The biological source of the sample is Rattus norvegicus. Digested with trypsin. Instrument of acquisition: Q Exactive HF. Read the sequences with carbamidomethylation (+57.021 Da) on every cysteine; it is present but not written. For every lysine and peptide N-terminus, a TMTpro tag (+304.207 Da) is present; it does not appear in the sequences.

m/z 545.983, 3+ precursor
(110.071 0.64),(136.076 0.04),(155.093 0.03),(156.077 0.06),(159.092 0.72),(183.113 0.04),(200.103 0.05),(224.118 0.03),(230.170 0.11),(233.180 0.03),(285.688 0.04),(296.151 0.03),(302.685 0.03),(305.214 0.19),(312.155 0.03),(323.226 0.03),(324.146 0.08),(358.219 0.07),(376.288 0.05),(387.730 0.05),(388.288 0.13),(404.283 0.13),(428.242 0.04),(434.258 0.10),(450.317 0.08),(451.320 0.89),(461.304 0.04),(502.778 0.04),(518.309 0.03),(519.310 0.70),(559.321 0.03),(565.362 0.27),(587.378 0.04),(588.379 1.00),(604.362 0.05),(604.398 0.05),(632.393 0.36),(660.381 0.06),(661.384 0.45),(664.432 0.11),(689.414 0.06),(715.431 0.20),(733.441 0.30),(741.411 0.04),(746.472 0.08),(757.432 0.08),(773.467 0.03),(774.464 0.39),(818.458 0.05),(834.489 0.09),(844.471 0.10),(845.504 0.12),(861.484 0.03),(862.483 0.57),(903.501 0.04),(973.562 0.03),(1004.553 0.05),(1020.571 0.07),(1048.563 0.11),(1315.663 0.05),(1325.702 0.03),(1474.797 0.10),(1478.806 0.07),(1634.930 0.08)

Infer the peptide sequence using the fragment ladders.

For precursor m/z 545.983 and charge 3+: neutral mass 1634.927 Da.

Reading from the C-terminal end, the y series starts at water plus a proton (19.018):
y1 451.320: +432.302 = K(+304.21)
y2 588.379: +137.059 = H
y3 774.464: +186.085 = W
y4 903.501: +129.037 = E
y5 1004.553: +101.052 = T
From the last y ion up to MH+: 631.38 = an open gap

The b ladder begins at 1.007 (a proton) and is read from the N-terminus:
b1 404.283: +403.276 = V with the terminal +304.21
b2 519.310: +115.027 = D
b3 632.393: +113.083 = L/I
b4 733.441: +101.048 = T
b5 862.483: +129.042 = E
b6 1048.563: +186.080 = W
Subtract the last b ion from the whole peptide (MH+, less water): 569.36 = tentatively H + K(+304.21), order unknown

Assigned peptide VDITEWHK, theoretical mass 1634.928 Da. The ladders do not distinguish L from I.

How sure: 99%
Matched peaks:
m/z 110.07: immonium H
m/z 159.09: immonium W
m/z 296.15: internal-WH-28
m/z 305.21: whole tag
m/z 324.15: internal-WH
m/z 376.29: a1
m/z 387.73: y3(2+)
m/z 404.28: b1
m/z 451.32: y1
m/z 502.78: y5(2+)
m/z 519.31: b2
m/z 559.32: y6(2+)
m/z 588.38: y2
m/z 604.40: a3
m/z 632.39: b3
m/z 715.43: b4-18
m/z 733.44: b4
m/z 757.43: y3-17
m/z 774.46: y3
m/z 834.49: a5
m/z 844.47: b5-18
m/z 862.48: b5
m/z 903.50: y4
m/z 1004.55: y5
m/z 1020.57: a6
m/z 1048.56: b6